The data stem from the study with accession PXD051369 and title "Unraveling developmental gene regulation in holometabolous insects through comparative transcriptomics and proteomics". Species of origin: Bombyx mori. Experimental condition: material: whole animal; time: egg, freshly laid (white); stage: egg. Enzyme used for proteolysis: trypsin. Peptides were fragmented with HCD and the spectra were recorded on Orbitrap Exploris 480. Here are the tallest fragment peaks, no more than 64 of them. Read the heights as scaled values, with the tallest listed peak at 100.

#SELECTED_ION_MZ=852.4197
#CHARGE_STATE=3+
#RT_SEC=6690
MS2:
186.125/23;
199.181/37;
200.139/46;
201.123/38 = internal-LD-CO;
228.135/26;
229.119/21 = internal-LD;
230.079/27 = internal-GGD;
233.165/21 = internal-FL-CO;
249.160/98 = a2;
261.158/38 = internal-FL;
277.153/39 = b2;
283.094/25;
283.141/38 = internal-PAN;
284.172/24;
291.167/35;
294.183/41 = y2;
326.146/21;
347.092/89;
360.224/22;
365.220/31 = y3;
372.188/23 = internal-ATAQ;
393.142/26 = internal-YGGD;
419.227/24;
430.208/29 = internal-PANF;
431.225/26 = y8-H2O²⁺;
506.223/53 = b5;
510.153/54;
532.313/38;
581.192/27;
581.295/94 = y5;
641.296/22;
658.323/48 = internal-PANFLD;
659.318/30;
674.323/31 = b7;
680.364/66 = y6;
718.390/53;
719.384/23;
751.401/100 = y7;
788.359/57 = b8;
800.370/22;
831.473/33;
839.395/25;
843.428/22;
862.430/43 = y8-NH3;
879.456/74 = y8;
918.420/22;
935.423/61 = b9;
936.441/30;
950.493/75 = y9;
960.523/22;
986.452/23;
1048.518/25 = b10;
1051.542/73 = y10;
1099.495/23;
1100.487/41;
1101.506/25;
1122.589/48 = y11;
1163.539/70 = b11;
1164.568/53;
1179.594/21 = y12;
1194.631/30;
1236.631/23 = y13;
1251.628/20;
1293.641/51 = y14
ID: LYGGDPANFLDVGGGATAQAVSEAFK
Reliability: 99%
PTMs: none; Molecular formula: C114H171N29O38; Error: +1.3 ppm; Explained intensity: 60%; Order taken from the database: L1-Y2, G3-D5, P6-A7, S22-E23, F25-K26